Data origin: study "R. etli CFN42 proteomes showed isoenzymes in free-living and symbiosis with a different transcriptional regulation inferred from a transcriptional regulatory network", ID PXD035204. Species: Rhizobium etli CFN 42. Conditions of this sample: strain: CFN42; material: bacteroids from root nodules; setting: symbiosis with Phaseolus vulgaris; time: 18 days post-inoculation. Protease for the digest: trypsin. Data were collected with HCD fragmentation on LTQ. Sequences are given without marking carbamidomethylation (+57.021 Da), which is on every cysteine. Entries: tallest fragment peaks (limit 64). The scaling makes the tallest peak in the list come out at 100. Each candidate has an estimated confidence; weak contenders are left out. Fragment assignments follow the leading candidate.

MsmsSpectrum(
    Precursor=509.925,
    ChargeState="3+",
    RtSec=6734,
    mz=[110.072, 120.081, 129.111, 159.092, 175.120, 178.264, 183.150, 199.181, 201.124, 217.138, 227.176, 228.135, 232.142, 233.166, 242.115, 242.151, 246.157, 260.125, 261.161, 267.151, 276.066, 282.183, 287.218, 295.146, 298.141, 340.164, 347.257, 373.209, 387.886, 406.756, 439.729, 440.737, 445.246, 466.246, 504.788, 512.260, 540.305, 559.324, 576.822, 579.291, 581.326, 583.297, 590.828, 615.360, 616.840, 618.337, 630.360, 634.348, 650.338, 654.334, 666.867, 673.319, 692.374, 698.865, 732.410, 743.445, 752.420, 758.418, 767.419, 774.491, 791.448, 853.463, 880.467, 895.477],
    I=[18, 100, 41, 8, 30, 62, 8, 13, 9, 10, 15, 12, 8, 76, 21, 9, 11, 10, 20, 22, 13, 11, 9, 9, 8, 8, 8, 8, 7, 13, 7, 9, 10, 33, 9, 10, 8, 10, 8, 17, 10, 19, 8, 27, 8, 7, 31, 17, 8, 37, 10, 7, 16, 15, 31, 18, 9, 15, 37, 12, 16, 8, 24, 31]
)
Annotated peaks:
m/z 110.072: imm(H)
m/z 159.092: imm(W)
m/z 175.120: y1
m/z 232.142: y2
m/z 466.246: y12+++
m/z 576.822: y10++
m/z 615.360: y6
m/z 618.337: y11-CH4SO++
m/z 650.338: y11++
m/z 666.867: y12-CH4SO++
m/z 698.865: y12++
m/z 752.420: y7
m/z 853.463: y8
Possible identities: {"MPM[+15.9949]LWTHGVNIGR": "fairly confident, 90%"}
Modifications: oxidation on M3; Chemical formula: C67H106N20O17S2; Explained intensity: 17%; Backbone bonds with an ion: 8 of 12; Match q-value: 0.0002; From protein: D-hydantoinase/dihydropyrimidinase (dht, Q2K530); Position in protein: 343-355; Protein's organism: Rhizobium etli; Neutral mass: 1526.753 Da; Stretches of unproven order: L4-W5, G8-I11
Likely co-fragmented peptide: FLSTALQLAAHEAR, 3+, precursor 509.95. Ions: y2 246.157, b2 261.161, y4 512.260, y5 583.297, y6 654.334, y7 767.419, y8 895.477